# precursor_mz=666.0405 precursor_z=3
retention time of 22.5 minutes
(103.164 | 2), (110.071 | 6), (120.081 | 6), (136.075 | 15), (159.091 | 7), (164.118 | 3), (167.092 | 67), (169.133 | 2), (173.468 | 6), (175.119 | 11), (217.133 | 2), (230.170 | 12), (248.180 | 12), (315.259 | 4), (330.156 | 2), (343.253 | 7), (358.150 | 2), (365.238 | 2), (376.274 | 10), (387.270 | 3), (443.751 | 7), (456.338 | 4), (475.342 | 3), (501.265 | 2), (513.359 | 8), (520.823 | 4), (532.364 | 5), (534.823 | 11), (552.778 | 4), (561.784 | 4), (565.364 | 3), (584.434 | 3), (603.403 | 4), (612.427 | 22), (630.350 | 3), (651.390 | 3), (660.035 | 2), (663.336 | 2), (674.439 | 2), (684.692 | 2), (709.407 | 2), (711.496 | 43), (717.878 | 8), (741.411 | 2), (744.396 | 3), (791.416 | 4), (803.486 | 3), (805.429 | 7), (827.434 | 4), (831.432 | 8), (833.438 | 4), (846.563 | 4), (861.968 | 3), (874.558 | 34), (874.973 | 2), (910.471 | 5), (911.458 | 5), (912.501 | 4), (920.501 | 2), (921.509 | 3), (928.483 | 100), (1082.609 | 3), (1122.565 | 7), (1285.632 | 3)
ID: (tmt)-IIGVVYH(cam)PSNNELVR (very likely, 90%)
Mods: a TMT 6/10/11-plex tag on the N-terminus and carbamidomethylation on H7; Monoisotopic mass: 1995.1104 Da; Explained intensity: 64%; Bonds covered: 13 of 14; Protein's organism: Chaetomium thermophilum; Stretches of unproven order: N11-E12
Annotated peaks:
y1: 175.119
y3: 387.270
y5: 630.350
y6: 744.396
y7: 831.432
y8: 928.483
y9: 1122.565
y9++: 561.784
y10: 1285.632
y14++: 827.434
b1: 343.253
b2: 456.338
b3: 513.359
b4: 612.427
b5: 711.496
b6: 874.558
b7++: 534.823
b12++: 805.429
b13++: 861.968
y8-H2O: 910.471
y8-NH3: 911.458
y9-H2O++: 552.778
a1: 315.259
a4: 584.434
a6: 846.563
precursor-H2O+++: 660.035
internal YH(cam)-CO: 330.156
internal YH(cam): 358.150
immonium H: 110.071
immonium Y: 136.075
intact tag: 230.170

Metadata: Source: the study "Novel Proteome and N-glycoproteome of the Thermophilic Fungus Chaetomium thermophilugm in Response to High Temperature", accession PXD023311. The sample comes from Thermochaetoides thermophila. Proteolysis: trypsin. Instrument and fragmentation method: Q Exactive Plus, HCD.